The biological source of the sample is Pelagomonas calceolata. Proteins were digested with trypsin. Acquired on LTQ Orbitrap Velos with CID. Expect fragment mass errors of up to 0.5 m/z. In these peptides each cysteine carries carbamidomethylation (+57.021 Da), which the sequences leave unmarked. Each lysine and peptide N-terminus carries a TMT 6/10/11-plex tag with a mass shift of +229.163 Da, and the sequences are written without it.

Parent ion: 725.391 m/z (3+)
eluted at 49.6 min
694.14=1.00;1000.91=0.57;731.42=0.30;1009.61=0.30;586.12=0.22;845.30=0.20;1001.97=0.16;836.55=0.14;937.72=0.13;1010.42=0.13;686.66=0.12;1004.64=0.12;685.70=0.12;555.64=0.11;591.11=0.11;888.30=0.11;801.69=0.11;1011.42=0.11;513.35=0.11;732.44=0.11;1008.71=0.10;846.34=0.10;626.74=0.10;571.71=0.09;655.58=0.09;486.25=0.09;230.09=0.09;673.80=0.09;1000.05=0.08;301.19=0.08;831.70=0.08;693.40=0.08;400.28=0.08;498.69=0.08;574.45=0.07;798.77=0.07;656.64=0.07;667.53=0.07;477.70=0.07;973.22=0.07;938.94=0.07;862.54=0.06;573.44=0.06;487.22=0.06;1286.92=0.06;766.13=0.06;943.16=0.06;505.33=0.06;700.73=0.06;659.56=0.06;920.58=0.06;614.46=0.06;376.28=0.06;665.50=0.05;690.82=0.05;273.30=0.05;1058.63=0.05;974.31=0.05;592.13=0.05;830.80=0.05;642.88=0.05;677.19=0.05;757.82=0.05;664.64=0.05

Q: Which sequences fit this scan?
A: AVLTALRSEGTDSASPVDR (confident, 99%)

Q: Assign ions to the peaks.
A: 486.25 = y4, 573.44 = y5, 731.42 = y7, 1004.64 = y10, 831.70 = y16++, 888.30 = y17++, 301.19 = b1, 400.28 = b2, 513.35 = b3, 685.70 = b5, 798.77 = b6, 586.12 = b9++, 766.13 = b13++, 801.69 = b14++, 845.30 = b15++, 943.16 = b17++, 1000.91 = b18++, 667.53 = b5-H2O, 937.72 = y18++ or b7-NH3, 732.44 = y7 iso1

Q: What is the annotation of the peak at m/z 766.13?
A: m/z 766.13 represents b13++, namely the first 13 residues (AVLTALRSEGTDS), charge 2+.

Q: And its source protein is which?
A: Uncharacterized protein (PECAL_2P08000, A0A8J2S8R8), residues 406 to 424.